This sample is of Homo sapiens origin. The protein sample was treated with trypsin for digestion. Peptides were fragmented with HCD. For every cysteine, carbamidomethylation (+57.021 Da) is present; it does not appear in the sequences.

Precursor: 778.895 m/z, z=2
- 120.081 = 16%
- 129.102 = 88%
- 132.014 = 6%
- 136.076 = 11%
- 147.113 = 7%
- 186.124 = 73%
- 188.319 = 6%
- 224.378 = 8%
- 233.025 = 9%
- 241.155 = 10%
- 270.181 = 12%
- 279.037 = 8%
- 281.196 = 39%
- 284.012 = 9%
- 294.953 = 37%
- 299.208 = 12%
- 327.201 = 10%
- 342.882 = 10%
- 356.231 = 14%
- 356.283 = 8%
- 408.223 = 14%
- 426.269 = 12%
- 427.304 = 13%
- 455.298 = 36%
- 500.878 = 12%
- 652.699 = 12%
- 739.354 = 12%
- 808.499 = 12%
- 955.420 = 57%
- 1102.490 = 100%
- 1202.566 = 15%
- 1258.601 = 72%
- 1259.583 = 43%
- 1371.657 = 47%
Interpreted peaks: 147.113 y1 +K; 408.223 y3 +NF; 739.354 y6 +MEA; 955.420 y8 +SE; 1102.490 y9 +F; 1371.657 y12 +LGV; 186.124 b2 +GK; 299.208 b3 +L; 356.231 b4 +G; 455.298 b5 +V; 129.102 y1-H2O; 281.196 b3-H2O; 427.304 a5; 270.181 int. LGV; 120.081 Imm-F
Best hit: GKLGVFSEMEANFK [high, 99%]
Modifications: none; Theoretical neutral mass: 1555.7705 Da; Share of listed intensity explained: 63%; Cleavages seen: 8 of 13; Species: Homo sapiens; Precursor neutral mass: 1555.775 Da